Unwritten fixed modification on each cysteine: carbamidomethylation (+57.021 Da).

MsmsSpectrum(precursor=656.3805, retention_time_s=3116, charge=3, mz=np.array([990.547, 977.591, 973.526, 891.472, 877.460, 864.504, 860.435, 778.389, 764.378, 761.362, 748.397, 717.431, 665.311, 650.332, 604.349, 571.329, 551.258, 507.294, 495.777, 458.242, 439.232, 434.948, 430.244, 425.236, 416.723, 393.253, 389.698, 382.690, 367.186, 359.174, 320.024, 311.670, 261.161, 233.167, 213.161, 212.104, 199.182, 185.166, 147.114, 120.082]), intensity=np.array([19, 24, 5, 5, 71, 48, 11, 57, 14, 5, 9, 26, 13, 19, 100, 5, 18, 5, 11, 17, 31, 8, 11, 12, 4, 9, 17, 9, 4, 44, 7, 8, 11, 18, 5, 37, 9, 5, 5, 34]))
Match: LANHDVQVILFLPNFVK
ID confidence: high
Precursor mass error: +7.9 ppm
Explained intensity: 85%
Protein: Enhancer of mRNA-decapping protein 3 (EDC3, Q96F86)
Protein positions: 357-373
Taxon: Homo sapiens
Measured neutral mass: 1966.120 Da
Residues whose order the peaks leave open: L1-D5, F15-V16
Fragment assignments:
120.082  immonium F
147.114  y1
185.166  int VI-CO
212.104  int PN
213.161  int VI
233.167  int LF-CO
261.161  int LF
359.174  int PNF
389.698  b7++
393.253  y3
439.232  b8++
458.242  int PNFV
495.777  b9++
507.294  y4
551.258  b5
604.349  y5
650.332  b6
717.431  y6
761.362  b7-NH3
778.389  b7
860.435  b8-NH3
864.504  y7
877.460  b8
973.526  b9-NH3
977.591  y8
990.547  b9

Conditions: Species sampled: Homo sapiens. Fragmentation = HCD.